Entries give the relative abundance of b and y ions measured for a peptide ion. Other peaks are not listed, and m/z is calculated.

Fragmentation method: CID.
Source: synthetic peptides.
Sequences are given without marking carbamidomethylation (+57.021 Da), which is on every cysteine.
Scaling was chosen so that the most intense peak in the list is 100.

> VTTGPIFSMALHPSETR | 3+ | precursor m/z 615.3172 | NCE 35
822.414[100] = y_15(2+) / 743.380[22] = y_13(2+) / 771.890[21] = y_14(2+) / 872.938[10] = y_16(2+) / 638.311[4] = y_11(2+) / 201.123[3] = b_2 / 564.777[3] = y_10(2+) / 589.294[3] = y_5 /
784.893[1] = b_15(2+)

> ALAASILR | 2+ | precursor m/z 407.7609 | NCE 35
630.393[100] = y_6 / 401.287[62] = y_3 / 185.128[38] = b_2 / 488.319[29] = y_4 / 559.356[24] = y_5 / 327.203[15] = b_4 / 256.166[14] = b_3 / 288.203[12] = y_2 /
175.119[10] = y_1 / 315.700[5] = y_6(2+) / 372.242[5] = y_7(2+) / 640.403[4] = b_7 / 527.319[3] = b_6 / 414.235[2] = b_5

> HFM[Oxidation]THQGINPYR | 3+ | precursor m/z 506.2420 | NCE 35
484.724[100] = b_8(2+) / 690.330[30] = y_11(2+) / 719.383[30] = y_6 / 399.671[22] = b_6(2+) / 549.278[22] = y_4 / 670.277[17] = b_5 / 435.235[15] = y_3 / 428.182[14] = b_7(2+) /
541.745[13] = b_9(2+) / 616.796[11] = y_10(2+) / 847.442[10] = y_7 / 424.225[8] = y_7(2+) / 662.362[8] = y_5 / 285.135[6] = b_2 / 335.642[6] = b_5(2+) / 671.803[6] = b_11(2+) /
492.754[3] = y_8(2+) / 533.218[3] = b_4 / 175.119[2] = y_1 / 543.278[2] = y_9(2+) / 590.272[2] = b_10(2+)

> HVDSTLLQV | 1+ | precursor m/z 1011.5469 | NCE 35
894.468[100] = b_8 / 766.409[83] = b_7 / 653.325[31] = b_6 / 352.162[5] = b_3 / 439.194[3] = b_4 / 540.241[3] = b_5 / 775.420[1] = y_7

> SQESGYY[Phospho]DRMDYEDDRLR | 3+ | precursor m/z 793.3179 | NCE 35
1017.407[100] = y_15(2+) / 483.736[96] = y_7(2+) / 1081.928[91] = y_16(2+) / 973.891[38] = y_14(2+) / 684.820[36] = y_10(2+) / 1412.482[21] = b_11 / 863.848[17] = y_12(2+) / 280.169[15] = y_4(2+) /
945.380[14] = y_13(2+) / 674.358[13] = y_5 / 444.304[12] = y_3 / 1010.314[12] = b_8 / 559.331[11] = y_4 / 541.249[9] = y_8(2+) / 742.333[9] = y_11(2+) / 966.464[8] = y_7 /
1102.417[8] = b_17(2+) / 337.683[7] = y_5(2+) / 606.769[7] = y_9(2+) / 1045.875[7] = b_16(2+) / 345.140[6] = b_3 / 706.745[6] = b_11(2+) / 649.231[5] = b_10(2+) / 967.825[5] = b_15(2+) /
1819.615[5] = b_14 / 402.204[4] = y_6(2+) / 432.173[4] = b_4 / 1934.642[4] = b_15 / 222.656[3] = y_3(2+) / 288.203[3] = y_2 / 489.194[3] = b_5 / 652.257[3] = b_6 /
583.711[2] = b_9(2+) / 803.401[2] = y_6 / 852.798[2] = b_13(2+) / 895.287[2] = b_7 / 910.311[2] = b_14(2+) / 1166.415[2] = b_9 / 1297.455[2] = b_10 / 1704.588[2] = b_13 /
1368.632[1] = y_10 / 1575.546[1] = b_12

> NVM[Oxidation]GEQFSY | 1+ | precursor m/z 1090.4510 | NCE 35
822.345[100] = b_7 / 909.377[85] = b_8 / 877.340[45] = y_7 / 675.277[34] = b_6 / 547.218[17] = b_5 / 544.240[9] = y_4 / 976.408[8] = y_8 / 730.304[7] = y_6 /
361.154[5] = b_3 / 418.175[2] = b_4 / 673.283[1] = y_5

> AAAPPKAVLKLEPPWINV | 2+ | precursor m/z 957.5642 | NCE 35
725.398[100] = y_6 / 851.009[69] = y_15(2+) / 842.003[65] = b_16(2+) / 1189.730[65] = b_12 / 899.025[21] = b_17(2+) / 785.461[15] = b_15(2+) / 1060.688[10] = b_11 / 886.527[8] = y_16(2+) /
819.509[6] = b_9 / 706.425[5] = b_8 / 1208.704[5] = y_10 / 607.356[4] = b_7 / 628.345[4] = y_5 / 1095.620[4] = y_9 / 1286.783[4] = b_13 / 1307.772[4] = y_11 /
1378.809[4] = y_12 / 854.441[3] = y_7 / 1603.957[3] = y_14 / 753.956[2] = y_13(2+) / 922.046[2] = y_17(2+) / 947.604[2] = b_10 / 802.482[1] = y_14(2+) / 1701.010[1] = y_15

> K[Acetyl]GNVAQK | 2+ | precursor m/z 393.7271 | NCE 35
346.208[100] = y_3 / 559.320[93] = y_5 / 640.341[76] = b_6 / 147.113[66] = y_1 / 441.246[64] = b_4 / 342.177[47] = b_3 / 228.134[43] = b_2 / 616.341[43] = y_6 /
512.283[36] = b_5 / 445.277[33] = y_4 / 275.171[32] = y_2 / 320.674[14] = b_6(2+) / 256.645[12] = b_5(2+) / 308.674[10] = y_6(2+) / 280.164[8] = y_5(2+)

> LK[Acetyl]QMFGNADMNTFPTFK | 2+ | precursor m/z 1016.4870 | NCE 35
985.481[100] = y_8 / 492.282[63] = y_4 / 1342.610[57] = y_12 / 861.429[48] = b_7 / 1540.692[40] = b_13 / 1171.545[38] = y_10 / 1100.508[33] = y_9 / 874.892[29] = y_15(2+) /
1489.678[24] = y_13 / 854.441[20] = y_7 / 639.350[19] = y_5 / 690.364[15] = b_5 / 932.466[14] = b_8 / 747.386[12] = b_6 / 1285.588[12] = y_11 / 1748.777[12] = y_15 /
1620.719[11] = y_14 / 493.244[10] = y_8(2+) / 1393.624[9] = b_12 / 412.255[8] = b_3 / 1885.861[8] = b_16 / 643.298[7] = y_11(2+) / 671.808[7] = y_12(2+) / 740.398[7] = y_6 /
1047.493[7] = b_9 / 543.296[6] = b_4 / 869.900[6] = b_15(2+) / 959.945[6] = y_16(2+) / 819.376[5] = b_14(2+) / 1178.533[5] = b_10 / 1292.576[4] = b_11 / 395.229[3] = y_3 /
646.792[3] = b_11(2+) / 810.863[3] = y_14(2+) / 943.434[3] = b_16(2+) / 294.181[2] = y_2 / 550.758[2] = y_9(2+) / 1637.745[2] = b_14 / 586.276[1] = y_10(2+) / 697.316[1] = b_12(2+)

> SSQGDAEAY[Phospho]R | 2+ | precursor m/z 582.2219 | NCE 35
861.314[100] = y_7 / 489.186[76] = y_3 / 689.265[58] = y_5 / 475.178[43] = b_5 / 618.228[33] = y_4 / 546.215[30] = b_6 / 538.706[28] = y_9(2+) / 804.292[23] = y_6 /
418.149[19] = y_2 / 675.258[19] = b_7 / 303.130[14] = b_3 / 989.325[14] = b_9 / 746.295[10] = b_8 / 175.119[8] = y_1 / 360.151[6] = b_4 / 345.136[3] = y_5(2+) /
402.650[3] = y_6(2+) / 431.161[2] = y_7(2+)

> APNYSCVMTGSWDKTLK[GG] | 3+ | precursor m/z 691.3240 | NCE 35
906.408[100] = b_16(2+) / 718.409[86] = y_5 / 261.156[82] = y_1 / 813.884[74] = y_13(2+) / 895.416[62] = y_14(2+) / 923.375[53] = b_8 / 792.334[50] = b_7 / 904.489[42] = y_6 /
603.382[41] = y_4 / 849.866[38] = b_15(2+) / 952.438[36] = y_15(2+) / 575.299[32] = y_9(2+) / 1048.542[31] = y_8 / 770.368[24] = y_12(2+) / 991.521[23] = y_7 / 452.748[22] = y_6(2+) /
374.240[20] = y_2 / 475.287[20] = y_3 / 640.819[20] = y_10(2+) / 446.203[18] = b_4 / 496.264[18] = y_7(2+) / 1024.423[16] = b_9 / 533.235[15] = b_5 / 1081.444[15] = b_10 /
1149.590[14] = y_9 / 1168.476[14] = b_11 / 799.342[12] = b_14(2+) / 524.775[9] = y_8(2+) / 1000.964[8] = y_16(2+) / 283.140[7] = b_3 / 302.195[7] = y_4(2+) / 1280.630[4] = y_10 /
1469.582[4] = b_13 / 359.708[3] = y_5(2+) / 1354.555[3] = b_12

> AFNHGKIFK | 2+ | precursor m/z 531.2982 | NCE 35
915.484[100] = b_8 / 422.245[92] = y_7(2+) / 592.382[71] = y_5 / 729.441[60] = y_6 / 294.181[45] = y_2 / 843.484[43] = y_7 / 768.415[40] = b_7 / 495.780[35] = y_8(2+) /
655.331[31] = b_6 / 458.245[29] = b_8(2+) / 407.265[28] = y_3 / 470.215[25] = b_4 / 219.113[15] = b_2 / 333.156[7] = b_3 / 365.224[7] = y_6(2+) / 235.611[4] = b_4(2+) /
384.711[4] = b_7(2+)